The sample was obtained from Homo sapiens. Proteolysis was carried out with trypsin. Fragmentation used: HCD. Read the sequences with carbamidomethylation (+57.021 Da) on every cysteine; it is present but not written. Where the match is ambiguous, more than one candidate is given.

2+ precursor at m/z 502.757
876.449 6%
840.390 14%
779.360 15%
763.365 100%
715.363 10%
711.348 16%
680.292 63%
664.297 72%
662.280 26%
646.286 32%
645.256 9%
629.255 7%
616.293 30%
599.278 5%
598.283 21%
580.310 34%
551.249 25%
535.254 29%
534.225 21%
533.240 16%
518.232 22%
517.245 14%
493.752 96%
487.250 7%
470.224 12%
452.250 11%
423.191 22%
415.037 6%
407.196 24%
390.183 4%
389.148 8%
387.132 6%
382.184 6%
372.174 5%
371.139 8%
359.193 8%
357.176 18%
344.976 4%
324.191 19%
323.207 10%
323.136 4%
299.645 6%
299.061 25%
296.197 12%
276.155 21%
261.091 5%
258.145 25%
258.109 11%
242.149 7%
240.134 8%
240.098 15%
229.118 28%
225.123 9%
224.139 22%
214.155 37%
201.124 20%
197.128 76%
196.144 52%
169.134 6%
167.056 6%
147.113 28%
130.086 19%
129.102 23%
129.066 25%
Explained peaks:
* 147.113 = y1 +K
* 276.155 = y2 +E
* 407.196 = y3 +M
* 535.254 = y4 +Q
* 664.297 = y5 +E
* 763.365 = y6 +V
* 382.184 = y6++
* 876.449 = y7 +I
* 242.149 = b2 +QI
* 129.102 = y1-H2O
* 130.086 = y1-NH3
* 258.145 = y2-H2O
* 517.245 = y4-H2O
* 518.232 = y4-NH3
* 646.286 = y5-H2O
* 224.139 = b2-H2O
* 225.123 = b2-NH3
* 323.207 = b3-H2O
* 324.191 = b3-NH3
* 452.250 = b4-H2O
* 580.310 = b5-H2O
* 711.348 = b6-H2O
* 840.390 = b7-H2O
* 214.155 = a2
* 493.752 = parent-H2O++
* 201.124 = internal VE-CO
* 229.118 = internal VE
* 240.098 = internal EQ-H2O
* 258.109 = internal EQ
* 261.091 = internal ME
* 357.176 = internal VEQ
* 371.139 = internal EQM-H2O
* 389.148 = internal EQM
Rank 1: QIVEQMEK
Reliability: 99%
Alternatives: -
Theoretical neutral mass: 1003.5008 Da
Explained intensity: 60%
Cleavages seen: 7 of 7
From protein: Cilia- and flagella-associated protein 45 (CFAP45, Q9UL16)
Position in protein: 260-267
Organism: Homo sapiens
Measured neutral mass: 1003.499 Da